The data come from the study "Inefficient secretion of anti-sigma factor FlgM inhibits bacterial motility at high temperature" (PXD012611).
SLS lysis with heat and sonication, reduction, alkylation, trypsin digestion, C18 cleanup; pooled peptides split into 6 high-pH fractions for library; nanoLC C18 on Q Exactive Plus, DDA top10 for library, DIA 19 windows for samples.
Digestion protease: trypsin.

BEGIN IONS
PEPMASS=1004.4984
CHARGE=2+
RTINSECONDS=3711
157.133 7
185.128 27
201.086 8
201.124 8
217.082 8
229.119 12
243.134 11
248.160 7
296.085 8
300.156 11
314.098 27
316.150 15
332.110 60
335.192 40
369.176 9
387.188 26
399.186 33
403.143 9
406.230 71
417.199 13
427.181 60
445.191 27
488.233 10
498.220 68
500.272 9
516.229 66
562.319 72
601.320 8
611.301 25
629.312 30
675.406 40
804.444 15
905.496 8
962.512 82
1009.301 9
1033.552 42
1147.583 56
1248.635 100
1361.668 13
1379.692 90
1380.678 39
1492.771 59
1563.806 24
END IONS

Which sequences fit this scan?
ESDLALMTNAGTEIGVASTK
Assignment confidence: almost certain
Also possible: nothing close

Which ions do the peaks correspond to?
157.133 [internal LA-28], 185.128 [internal LA], 201.124 [internal DL-28], 217.082 [b2], 229.119 [internal DL], 243.134 [internal EI], 248.160 [y2], 300.156 [internal DLA], 314.098 [b3-18], 316.150 [internal SDL], 332.110 [b3], 335.192 [y3], 387.188 [internal SDLA], 406.230 [y4], 417.199 [a4], 427.181 [b4-18], 445.191 [b4], 488.233 [a5], 498.220 [b5-18], 516.229 [b5], 562.319 [y6], 601.320 [a6], 611.301 [b6-18], 629.312 [b6], 675.406 [y7], 804.444 [y8], 905.496 [y9], 962.512 [y10], 1033.552 [y11], 1147.583 [y12], 1248.635 [y13], 1361.668 [y14-18], 1379.692 [y14], 1492.771 [y15], 1563.806 [y16]

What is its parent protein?
Glutamine--fructose-6-phosphate aminotransferase [isomerizing] (glmS, Q8XEG2), residues 385 to 404.

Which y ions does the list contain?
y2, y3, y4, y6, y7, y8, y9, y10, y11, y12, y13, y14, y15 and y16.

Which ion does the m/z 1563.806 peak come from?
The peak at m/z 1563.806 is the ion y16, which here means the last 16 residues (ALMTNAGTEIGVASTK), charge 1+.